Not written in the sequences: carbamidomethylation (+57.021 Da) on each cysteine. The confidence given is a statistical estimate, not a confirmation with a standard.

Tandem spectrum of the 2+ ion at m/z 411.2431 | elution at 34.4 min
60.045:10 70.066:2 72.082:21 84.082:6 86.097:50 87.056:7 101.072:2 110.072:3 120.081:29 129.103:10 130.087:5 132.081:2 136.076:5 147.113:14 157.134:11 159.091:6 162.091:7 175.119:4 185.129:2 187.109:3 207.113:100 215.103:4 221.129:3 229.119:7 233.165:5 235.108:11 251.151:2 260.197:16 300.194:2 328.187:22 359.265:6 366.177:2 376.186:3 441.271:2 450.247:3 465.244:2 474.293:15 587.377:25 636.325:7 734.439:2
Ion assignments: 207.113 = a2; 86.097 = imm(L/I); 120.081 = imm(F); 587.377 = y5; 328.187 = internal IDV; 72.082 = imm(V); 260.197 = y2; 474.293 = y4; 147.113 = y1; 235.108 = b2; 129.103 = y1-H2O; 60.045 = a1; 229.119 = internal ID; 84.082 = imm(K-NH3); 359.265 = y3; 130.087 = y1-NH3; 215.103 = internal DV; 376.186 = internal FID; 187.109 = internal DV-CO; 734.439 = y6; 441.271 = internal IDVI
Peptide: SFIDVIK, very strong, 99%
Modified residues: none | Formula: C39H64N8O11 | Explained intensity: 83% | Organism: Anaerostipes caccae | Observed mass: 820.472 Da | Residues whose order the peaks leave open: none

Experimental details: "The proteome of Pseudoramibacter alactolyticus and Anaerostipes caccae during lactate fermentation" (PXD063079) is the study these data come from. The study's record names Anaerostipes caccae and Pseudoramibacter alactolyticus. Recorded for this sample: material: cells; time: mid-exponential phase. Digestion: trypsin. Peptides were fragmented with HCD and the spectra were recorded on Q Exactive.